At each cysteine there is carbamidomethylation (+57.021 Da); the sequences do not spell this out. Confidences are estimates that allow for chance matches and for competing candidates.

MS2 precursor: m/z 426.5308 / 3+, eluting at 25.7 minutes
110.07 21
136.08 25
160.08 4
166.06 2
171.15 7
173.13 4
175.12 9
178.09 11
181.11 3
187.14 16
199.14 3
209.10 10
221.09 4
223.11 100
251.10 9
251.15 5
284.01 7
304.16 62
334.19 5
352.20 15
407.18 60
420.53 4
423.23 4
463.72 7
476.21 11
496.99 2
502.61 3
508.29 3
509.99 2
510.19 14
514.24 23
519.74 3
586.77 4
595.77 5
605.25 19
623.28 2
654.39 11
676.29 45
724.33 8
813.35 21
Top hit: SYTIHAEGDER (confident)
Modified residues: none
Chemical formula: C53H80N16O21
Calculated monoisotopic mass: 1276.5684 Da
Precursor error: +1.7 ppm
Share of listed intensity explained: 82%
Source protein: Malonate--CoA ligase ACSF3, mitochondrial (ACSF3, Q4G176)
Order taken from the database: G8-D9
Assignments: 110.07 imm. H; 136.08 imm. Y; 175.12 y1; 181.11 internal HA-28; 209.10 internal HA; 223.11 a2; 251.10 b2; 251.15 internal IH; 304.16 y2; 334.19 internal TIH-18; 352.20 internal TIH; 407.18 y7(2+); 420.53 parent-18(3+); 423.23 internal TIHA; 463.72 y8(2+); 476.21 y4; 514.24 y9(2+); 586.77 y10-18(2+); 595.77 y10(2+); 605.25 y5; 676.29 y6; 813.35 y7

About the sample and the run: The sample was sourced from Homo sapiens. Tandem mass spectra were obtained by HCD.